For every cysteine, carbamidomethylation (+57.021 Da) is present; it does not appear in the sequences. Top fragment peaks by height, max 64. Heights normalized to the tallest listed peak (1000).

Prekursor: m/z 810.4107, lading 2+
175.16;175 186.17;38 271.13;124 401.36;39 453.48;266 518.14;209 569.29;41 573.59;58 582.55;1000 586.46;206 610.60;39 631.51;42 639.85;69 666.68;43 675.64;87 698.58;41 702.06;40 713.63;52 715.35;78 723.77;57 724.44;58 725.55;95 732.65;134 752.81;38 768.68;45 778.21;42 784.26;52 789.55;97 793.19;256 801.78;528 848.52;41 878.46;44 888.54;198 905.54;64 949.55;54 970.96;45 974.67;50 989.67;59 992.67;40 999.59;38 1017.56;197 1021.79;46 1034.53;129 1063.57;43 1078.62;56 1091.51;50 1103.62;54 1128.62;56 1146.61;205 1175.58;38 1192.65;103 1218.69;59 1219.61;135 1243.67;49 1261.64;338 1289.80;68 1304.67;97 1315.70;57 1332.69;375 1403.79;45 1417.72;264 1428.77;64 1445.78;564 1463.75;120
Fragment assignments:
mz,ion
175.16,y1
401.36,y3
586.46,y5
905.54,y7
453.48,y7++
582.55,y9++
639.85,y10++
675.64,y11++
1463.75,y12
732.65,y12++
271.13,b3
715.35,b7
878.46,b8
1034.53,b9
1091.51,b10
1219.61,b11
1332.69,b12
1445.78,b13
724.44,y6-H2O
725.55,y6-NH3
888.54,y7-NH3
1146.61,y9-NH3
1261.64,y10-NH3
569.29,b6-NH3
1315.70,b12-NH3
1428.77,b13-NH3
1063.57,a10
1304.67,a12
1417.72,a13
518.14,y8++ or b9++
1017.56,b9-NH3 or y8-NH3
801.78,precursor-H2O++
Candidate: GVNADEEYRGQLLR
Reliability: 0.99
Modifications: none | Chemical formula: C68H110N22O24 | Theoretical neutral mass: 1618.8063 Da | Explained intensity: 77% | Precursor neutral mass: 1618.807 Da | Order taken from the database: G1-V2

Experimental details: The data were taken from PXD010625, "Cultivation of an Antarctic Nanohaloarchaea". Recorded for this sample: run type: fraction series; organism: Candidatus Nanohaloarchaeum antarcticus with Halorubrum lacusprofundi (enrichment co-culture); material: cells (whole cell protein extract); extract: SDS-PAGE gel slice, in-gel trypsin digest; fraction: gel slice below 52 kDa. Digestion of the proteins employed trypsin. The peptides were measured on Orbitrap Fusion Lumos. Low-resolution MS/MS; allow 0.5 m/z on fragment masses.